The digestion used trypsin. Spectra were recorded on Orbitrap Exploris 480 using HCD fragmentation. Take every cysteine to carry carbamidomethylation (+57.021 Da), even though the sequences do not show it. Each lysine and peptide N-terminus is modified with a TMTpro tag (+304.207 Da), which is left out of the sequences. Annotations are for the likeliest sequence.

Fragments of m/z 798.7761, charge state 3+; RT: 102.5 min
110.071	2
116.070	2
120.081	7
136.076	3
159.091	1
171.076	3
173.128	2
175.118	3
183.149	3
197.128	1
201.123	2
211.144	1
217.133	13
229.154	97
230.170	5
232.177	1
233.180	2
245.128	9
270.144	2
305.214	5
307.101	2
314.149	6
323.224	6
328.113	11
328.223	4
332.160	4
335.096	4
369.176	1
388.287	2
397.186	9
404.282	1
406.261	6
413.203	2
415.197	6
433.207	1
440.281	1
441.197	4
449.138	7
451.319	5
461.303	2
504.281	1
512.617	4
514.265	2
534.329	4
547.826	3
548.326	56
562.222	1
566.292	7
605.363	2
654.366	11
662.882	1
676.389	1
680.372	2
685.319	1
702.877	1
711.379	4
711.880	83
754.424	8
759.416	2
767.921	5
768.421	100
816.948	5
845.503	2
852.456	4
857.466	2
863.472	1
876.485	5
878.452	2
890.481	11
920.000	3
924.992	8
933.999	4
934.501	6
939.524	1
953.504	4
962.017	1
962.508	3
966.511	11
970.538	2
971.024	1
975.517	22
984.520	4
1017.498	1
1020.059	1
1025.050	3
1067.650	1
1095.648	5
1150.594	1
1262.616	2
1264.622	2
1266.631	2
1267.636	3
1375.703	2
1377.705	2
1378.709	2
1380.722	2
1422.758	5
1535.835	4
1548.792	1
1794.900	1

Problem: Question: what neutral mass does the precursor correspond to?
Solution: By the relation M = (m/z − 1.00728) × 3, M is 2393.306 Da.

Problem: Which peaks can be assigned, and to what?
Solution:
229.154  y2 +PL
328.223  y3 +V
406.261  b1 +T
566.292  b2 +C
1095.648  b4 +PK
548.326  b4++
654.366  b6++ +PD
1422.758  b7 +D
711.880  b7++
1535.835  b8 +L
768.421  b8++
816.948  b9++ +P
890.481  b10++ +F
933.999  b11++ +S
984.520  b12++ +T
211.144  y2-H2O
702.877  b7-H2O++
759.416  b8-H2O++
924.992  b11-H2O++
975.517  b12-H2O++
1025.050  b13-H2O++
1067.650  a4
173.128  int(TV-CO)
197.128  int(VP)
201.123  int(TV)
217.133  int(PF-CO)
245.128  int(PF)
314.149  int(PFS-H2O)
328.113  int(PDD)
332.160  int(PFS)
433.207  int(PFST)
441.197  int(PDDL)
685.319  int(PDDLPF)
857.466  int(PKPDD)
120.081  immonium F
305.214  tag ion
934.501  b11++ isotope

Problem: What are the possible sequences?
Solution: TCPKPDDLPFSTVVPL
Assignment confidence: confident

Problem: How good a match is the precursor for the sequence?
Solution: Taking 798.7793 as the calculated m/z, the error equals -4.0 ppm.

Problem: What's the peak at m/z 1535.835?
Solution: The ion b8 gives the peak at m/z 1535.835; it corresponds to the first 8 residues (TCPKPDDL), charge 1+.

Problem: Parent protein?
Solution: Beta-2-glycoprotein 1 (APOH, P02749), residues 22 to 37.